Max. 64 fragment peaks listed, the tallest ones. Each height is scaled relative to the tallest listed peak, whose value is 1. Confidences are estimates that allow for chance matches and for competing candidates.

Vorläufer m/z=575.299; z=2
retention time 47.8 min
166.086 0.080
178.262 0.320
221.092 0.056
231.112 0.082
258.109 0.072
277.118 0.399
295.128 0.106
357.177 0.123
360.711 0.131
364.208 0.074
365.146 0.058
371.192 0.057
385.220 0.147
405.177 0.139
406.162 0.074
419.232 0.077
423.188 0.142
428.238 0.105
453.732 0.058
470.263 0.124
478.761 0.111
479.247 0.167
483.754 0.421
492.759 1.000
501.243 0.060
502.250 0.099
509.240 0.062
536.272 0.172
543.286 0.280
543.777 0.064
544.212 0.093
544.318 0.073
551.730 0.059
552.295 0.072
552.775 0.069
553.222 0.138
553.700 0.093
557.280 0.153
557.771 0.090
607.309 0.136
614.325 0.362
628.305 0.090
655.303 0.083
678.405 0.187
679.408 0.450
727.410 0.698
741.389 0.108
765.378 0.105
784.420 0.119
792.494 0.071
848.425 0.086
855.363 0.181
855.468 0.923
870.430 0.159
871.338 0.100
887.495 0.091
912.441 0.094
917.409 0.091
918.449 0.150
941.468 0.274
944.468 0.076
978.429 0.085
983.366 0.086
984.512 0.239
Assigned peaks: 166.086 y(1); 295.128 y(2); 423.188 y(3); 536.272 y(4); 607.309 y(5); 765.378 y(7); 385.220 b(3); 543.286 b(5); 614.325 b(6); 727.410 b(7); 364.208 b(7)²⁺; 855.468 b(8); 428.238 b(8)²⁺; 984.512 b(9); 492.759 b(9)²⁺; 277.118 y(2)-H2O; 405.177 y(3)-H2O; 406.162 y(3)-NH3; 419.232 b(8)-H2O²⁺; 483.754 b(9)-H2O²⁺; 258.109 int(QE); 371.192 int(LQE)
Suggested sequence: REVGTALQEF
Match confidence: 0.99
Cleavages seen: 6 of 9; Neutral mass: 1148.583 Da; Residues the ladder does not order: R1-V3, G4-T5

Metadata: The sample was sourced from Homo sapiens. Conditions of this sample: material: brain tumor tissue; clinical group: medulloblastoma; extract: HLA class I immunoprecipitation (W6/32). The peptides went into the measurement without being digested by a protease. Instrument = Orbitrap Fusion Lumos; fragmentation = CID.